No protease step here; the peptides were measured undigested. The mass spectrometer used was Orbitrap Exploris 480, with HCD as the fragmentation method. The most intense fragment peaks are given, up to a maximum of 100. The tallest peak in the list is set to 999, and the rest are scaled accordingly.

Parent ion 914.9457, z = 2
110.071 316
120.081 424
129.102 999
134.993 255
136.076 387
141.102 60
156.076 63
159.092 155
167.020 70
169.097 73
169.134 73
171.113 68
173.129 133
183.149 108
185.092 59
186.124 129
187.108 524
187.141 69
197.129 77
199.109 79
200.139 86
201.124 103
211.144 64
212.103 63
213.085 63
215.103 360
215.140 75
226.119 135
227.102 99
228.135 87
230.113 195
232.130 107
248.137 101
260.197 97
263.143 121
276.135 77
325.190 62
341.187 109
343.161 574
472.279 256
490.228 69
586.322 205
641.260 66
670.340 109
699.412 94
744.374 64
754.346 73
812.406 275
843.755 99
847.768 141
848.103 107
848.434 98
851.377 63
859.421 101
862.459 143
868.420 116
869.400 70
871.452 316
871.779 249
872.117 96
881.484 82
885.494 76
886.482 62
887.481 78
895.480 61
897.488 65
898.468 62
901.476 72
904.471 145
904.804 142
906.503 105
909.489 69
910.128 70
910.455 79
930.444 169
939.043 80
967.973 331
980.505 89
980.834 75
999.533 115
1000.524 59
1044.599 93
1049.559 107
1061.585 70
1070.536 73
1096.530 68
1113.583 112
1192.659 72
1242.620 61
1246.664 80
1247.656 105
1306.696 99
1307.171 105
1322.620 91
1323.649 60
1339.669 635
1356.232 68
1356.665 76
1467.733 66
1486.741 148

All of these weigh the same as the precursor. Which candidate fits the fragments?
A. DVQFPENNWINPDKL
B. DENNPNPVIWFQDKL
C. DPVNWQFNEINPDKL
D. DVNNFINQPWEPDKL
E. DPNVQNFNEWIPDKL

Option A. Looking at matched b and y ions, we get 14 for A, 1 for B, 5 for C, 3 for D and 3 for E.

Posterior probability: 0.99
Annotated peaks:
ion	m/z
y2	260.197
y4	472.279
y5	586.322
y6	699.412
y7	885.494
y8	999.533
y9	1113.583
y10	1242.620
y11	1339.669
y11++	670.340
y12	1486.741
b2	215.103
b3	343.161
b4	490.228
y9-NH3	1096.530
y14-H2O++	848.434
a2	187.108
internal INP	325.190
imm(F)	120.081
imm(W)	159.092